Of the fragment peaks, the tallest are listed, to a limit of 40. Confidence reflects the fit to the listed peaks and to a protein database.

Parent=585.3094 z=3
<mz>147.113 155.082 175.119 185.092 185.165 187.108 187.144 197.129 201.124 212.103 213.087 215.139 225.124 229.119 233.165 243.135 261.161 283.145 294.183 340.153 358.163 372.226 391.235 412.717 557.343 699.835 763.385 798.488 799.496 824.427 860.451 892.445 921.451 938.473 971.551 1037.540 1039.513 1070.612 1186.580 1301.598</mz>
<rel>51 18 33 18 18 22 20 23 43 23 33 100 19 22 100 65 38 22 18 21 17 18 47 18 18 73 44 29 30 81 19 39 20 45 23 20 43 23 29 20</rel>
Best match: FLEIDVVNPETHGVGK
Confidence: 0.90
Alternatives: -
PTMs: none
Elemental formula: C79H124N20O25
Precursor mass error: +1.0 ppm
Share of listed intensity explained: 32%
Bond coverage: 5 of 15
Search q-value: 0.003
Neutral mass: 1752.906 Da
Specificity: one end was not made by the enzyme
What each peak is: y1 (147.113) | y8 (824.427) | y8^2 (412.717) | y9 (938.473) | y10 (1037.540) | b2 (261.161) | y2-NH3 (187.108) | y9-NH3 (921.451) | a2 (233.165) | internal EID-H2O (340.153) | internal EID (358.163)

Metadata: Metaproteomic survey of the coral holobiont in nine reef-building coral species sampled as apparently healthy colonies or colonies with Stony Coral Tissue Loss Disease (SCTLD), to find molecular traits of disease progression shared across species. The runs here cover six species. Recorded for this sample: organism: Pseudodiploria clivosa; material: coral nubbin (tissue with skeleton). Protease: trypsin. Which instrument? Orbitrap Fusion Lumos.